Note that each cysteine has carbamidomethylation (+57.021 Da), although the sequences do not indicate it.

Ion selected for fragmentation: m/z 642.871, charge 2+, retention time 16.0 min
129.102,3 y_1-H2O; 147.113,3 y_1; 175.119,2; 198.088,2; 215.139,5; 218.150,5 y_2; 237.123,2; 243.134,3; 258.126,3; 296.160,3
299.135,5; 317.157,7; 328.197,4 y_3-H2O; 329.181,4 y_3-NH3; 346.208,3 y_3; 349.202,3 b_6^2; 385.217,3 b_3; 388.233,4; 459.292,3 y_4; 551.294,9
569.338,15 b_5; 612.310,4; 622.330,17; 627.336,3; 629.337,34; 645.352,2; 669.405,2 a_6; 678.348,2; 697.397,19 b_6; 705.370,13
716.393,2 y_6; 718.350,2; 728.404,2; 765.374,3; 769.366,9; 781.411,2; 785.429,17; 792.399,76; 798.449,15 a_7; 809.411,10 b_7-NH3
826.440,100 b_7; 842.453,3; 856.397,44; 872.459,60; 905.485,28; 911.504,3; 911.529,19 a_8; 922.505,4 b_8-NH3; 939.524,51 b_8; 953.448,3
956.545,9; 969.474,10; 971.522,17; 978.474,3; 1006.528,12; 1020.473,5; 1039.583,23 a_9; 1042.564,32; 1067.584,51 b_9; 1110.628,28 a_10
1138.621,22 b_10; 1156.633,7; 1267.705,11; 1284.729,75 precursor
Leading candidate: RVEALQELQAK (confidence 90%)
Bond coverage: 7 of 10 | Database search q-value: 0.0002 | Species: Chlamydomonas reinhardtii | Observed mass: 1283.727 Da | Residues the ladder does not order: R1-E3, A4-L5
Likely also present: EIAVSGVPATGQR/2 at m/z 642.85, with y_1 175.12, b_2 243.13, y_6 629.34, y_7 728.40, y_8 785.43, y_9 872.46, y_10 971.52, y_11 1042.56

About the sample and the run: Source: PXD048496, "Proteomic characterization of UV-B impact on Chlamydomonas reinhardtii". Species of origin: Chlamydomonas reinhardtii. The sample: material: cells, membrane-enriched pellet; treatment: control (UV-B blocked); time: 16 h; medium: High Salt Medium. Protease used: trypsin. Instrument for these spectra: Q Exactive HF.